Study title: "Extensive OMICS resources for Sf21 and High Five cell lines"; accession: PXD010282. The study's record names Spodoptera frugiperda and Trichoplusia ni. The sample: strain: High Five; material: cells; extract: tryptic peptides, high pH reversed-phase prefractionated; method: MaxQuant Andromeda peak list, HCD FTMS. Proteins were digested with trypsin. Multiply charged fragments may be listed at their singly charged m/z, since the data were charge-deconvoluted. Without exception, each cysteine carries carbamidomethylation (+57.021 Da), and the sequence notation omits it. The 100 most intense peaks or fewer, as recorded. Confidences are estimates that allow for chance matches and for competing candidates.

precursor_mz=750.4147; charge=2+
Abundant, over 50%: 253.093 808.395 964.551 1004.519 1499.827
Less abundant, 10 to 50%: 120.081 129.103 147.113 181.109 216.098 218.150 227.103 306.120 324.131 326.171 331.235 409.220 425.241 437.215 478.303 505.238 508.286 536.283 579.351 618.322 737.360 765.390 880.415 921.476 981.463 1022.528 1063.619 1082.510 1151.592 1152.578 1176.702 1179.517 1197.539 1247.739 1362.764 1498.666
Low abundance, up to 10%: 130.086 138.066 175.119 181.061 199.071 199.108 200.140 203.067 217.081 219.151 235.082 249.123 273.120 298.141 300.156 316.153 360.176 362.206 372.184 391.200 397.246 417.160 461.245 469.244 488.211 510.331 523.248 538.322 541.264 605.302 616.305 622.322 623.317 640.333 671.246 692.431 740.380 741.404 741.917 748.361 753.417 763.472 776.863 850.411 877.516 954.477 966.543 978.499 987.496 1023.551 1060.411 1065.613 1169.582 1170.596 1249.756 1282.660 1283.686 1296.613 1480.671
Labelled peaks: [(147.113, "y1"), (218.150, "y2"), (331.235, "y3"), (478.303, "y4"), (579.351, "y5"), (692.431, "y6"), (763.472, "y7"), (877.516, "y8"), (964.551, "y9"), (1063.619, "y10"), (1176.702, "y11"), (1247.739, "y12"), (1362.764, "y13"), (253.093, "b2"), (324.131, "b3"), (437.215, "b4"), (536.283, "b5"), (623.317, "b6"), (737.360, "b7"), (808.395, "b8"), (921.476, "b9"), (461.245, "b9 2+"), (1022.528, "b10"), (129.103, "y1-H2O"), (130.086, "y1-NH3"), (200.140, "y2-H2O"), (235.082, "b2-H2O"), (306.120, "b3-H2O"), (605.302, "b6-H2O"), (360.176, "b7-H2O 2+"), (1004.519, "b10-H2O"), (1151.592, "b11-H2O"), (1152.578, "b11-NH3"), (409.220, "a4"), (508.286, "a5"), (741.404, "p-H2O 2+"), (1499.827, "p"), (249.123, "int(TF)"), (273.120, "int(SNA)"), (300.156, "int(DAL)"), (362.206, "int(LTF)"), (120.081, "imm F"), (219.151, "y2 isotope")]
Proposed peptide: HDALVSNALTFLAK
P(correct): 0.99
Matched intensity: 64%
Bond coverage: 13 of 13
Protein: Exportin-2 (LOC113494292, A0A7E5VJ98)
Measured neutral mass: 1498.815 Da
Order not shown by the fragments: none